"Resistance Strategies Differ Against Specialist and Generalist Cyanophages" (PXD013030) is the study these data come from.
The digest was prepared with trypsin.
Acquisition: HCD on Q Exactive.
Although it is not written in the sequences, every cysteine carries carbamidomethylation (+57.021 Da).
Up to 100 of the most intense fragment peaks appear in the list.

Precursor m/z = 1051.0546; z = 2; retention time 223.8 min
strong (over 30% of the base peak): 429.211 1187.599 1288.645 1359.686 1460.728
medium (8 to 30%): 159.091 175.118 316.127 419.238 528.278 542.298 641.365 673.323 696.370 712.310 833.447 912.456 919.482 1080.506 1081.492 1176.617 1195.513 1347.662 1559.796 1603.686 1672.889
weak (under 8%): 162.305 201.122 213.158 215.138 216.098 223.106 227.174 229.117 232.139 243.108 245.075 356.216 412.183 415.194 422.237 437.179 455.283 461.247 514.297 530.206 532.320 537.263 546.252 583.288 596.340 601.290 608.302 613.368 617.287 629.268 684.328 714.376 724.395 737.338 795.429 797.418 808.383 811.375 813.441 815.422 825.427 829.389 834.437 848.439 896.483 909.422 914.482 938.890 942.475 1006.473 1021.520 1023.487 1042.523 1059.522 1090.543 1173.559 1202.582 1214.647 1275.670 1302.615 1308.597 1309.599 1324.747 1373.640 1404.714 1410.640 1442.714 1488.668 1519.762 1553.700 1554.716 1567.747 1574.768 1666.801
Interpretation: WELLVTATPAADATEIPFR [high, 99%]
PTMs: none
Calculated mass: 2100.0892 Da
Explained intensity: 56%
Observed mass: 2100.095 Da
Peak identities: 175.118 [y1], 419.238 [y3], 532.320 [y4], 833.447 [y7], 1090.543 [y10], 1187.599 [y11], 1288.645 [y12], 1359.686 [y13], 1460.728 [y14], 1559.796 [y15], 1672.889 [y16], 316.127 [b2], 429.211 [b3], 542.298 [b4], 641.365 [b5], 813.441 [b7], 537.263 [y10-NH3²⁺], 1442.714 [y14-H2O], 724.395 [b6-H2O], 795.429 [b7-H2O], 896.483 [b8-H2O], 514.297 [a4], 613.368 [a5], 1042.523 [prec-NH3²⁺], 201.122 [int(VT)], 213.158 [int(LV)], 227.174 [int(LL)], 356.216 [int(ELL)], 455.283 [int(ELLV)], 159.091 [Imm-W]